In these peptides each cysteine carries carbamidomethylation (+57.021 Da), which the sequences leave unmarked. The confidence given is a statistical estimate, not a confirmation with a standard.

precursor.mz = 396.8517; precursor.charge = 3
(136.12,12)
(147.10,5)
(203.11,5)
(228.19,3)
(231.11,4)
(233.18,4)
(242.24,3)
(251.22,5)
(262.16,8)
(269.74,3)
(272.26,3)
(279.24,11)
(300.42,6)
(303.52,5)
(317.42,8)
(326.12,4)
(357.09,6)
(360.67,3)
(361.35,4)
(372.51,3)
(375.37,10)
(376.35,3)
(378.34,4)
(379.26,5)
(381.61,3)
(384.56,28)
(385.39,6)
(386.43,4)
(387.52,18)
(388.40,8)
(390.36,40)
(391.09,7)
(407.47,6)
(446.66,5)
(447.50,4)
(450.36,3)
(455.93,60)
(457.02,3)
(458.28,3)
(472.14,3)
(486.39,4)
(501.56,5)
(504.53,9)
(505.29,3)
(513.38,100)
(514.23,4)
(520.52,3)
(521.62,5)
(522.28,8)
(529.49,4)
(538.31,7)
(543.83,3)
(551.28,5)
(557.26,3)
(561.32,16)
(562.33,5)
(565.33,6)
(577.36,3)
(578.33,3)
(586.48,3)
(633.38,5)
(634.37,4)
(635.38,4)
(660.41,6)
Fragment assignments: 513.38 y(8)++, 455.93 y(7)++, 136.12 imm(Y), 279.24 b(2), 375.37 y(3), 504.53 y(8)-H2O++, 317.42 b(5)-H2O++, 262.16 y(2), 522.28 b(4), 538.31 y(4), 147.10 y(1), 376.35 y(3) iso1
Suggested sequence: YDDKEYLDK, confident
PTMs: none; Calculated monoisotopic mass: 1187.5346 Da; Precursor error: -1.1 ppm; Matched intensity: 44%; Bonds covered: 7 of 8

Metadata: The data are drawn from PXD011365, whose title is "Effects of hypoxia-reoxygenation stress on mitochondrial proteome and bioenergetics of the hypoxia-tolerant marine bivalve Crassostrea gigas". Species of origin: Magallana gigas. Conditions of this sample: material: gill mitochondria; extract: phosphoprotein-enriched mitochondrial proteins. Digest: trypsin. Fragments were measured at unit resolution, so match them within 0.5 m/z.